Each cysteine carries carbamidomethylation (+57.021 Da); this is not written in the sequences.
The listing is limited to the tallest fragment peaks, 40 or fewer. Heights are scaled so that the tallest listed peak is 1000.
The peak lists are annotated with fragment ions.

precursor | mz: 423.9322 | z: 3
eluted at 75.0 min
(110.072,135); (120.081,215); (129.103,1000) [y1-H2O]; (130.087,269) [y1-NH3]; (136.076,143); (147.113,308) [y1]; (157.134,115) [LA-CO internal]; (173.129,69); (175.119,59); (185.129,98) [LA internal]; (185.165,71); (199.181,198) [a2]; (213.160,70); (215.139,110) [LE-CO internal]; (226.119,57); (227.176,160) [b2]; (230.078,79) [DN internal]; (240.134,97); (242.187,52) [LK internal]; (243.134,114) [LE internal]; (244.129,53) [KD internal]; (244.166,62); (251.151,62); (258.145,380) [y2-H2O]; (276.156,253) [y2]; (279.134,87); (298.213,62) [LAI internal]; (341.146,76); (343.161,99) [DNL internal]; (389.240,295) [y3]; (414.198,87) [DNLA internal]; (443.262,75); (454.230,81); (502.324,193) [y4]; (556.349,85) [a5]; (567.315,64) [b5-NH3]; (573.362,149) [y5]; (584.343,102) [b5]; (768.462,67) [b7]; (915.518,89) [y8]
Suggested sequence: ILKDNLAILEK
Confidence: near certain
Runners-up: none
Modified residues: none
Monoisotopic mass: 1268.7704 Da
Precursor error: +3.4 ppm
Intensity explained: 77%
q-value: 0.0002
Source protein: Calcium-binding protein 39-like (Cab39l, Q9DB16)
Position in protein: 20-30
Protein's organism: Mus musculus
Neutral mass: 1268.775 Da
Residues whose order the peaks leave open: D4-N5

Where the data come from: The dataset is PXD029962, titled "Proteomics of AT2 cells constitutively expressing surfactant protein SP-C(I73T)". Source species: Mus musculus. Conditions of this sample: strain: C57BL/6J; material: isolated lung alveolar type 2 cells; genotype: Sftpc I73T knock-in (I73T/CreERT). Proteolysis: trypsin. MS/MS on Q Exactive HF, fragmentation by HCD.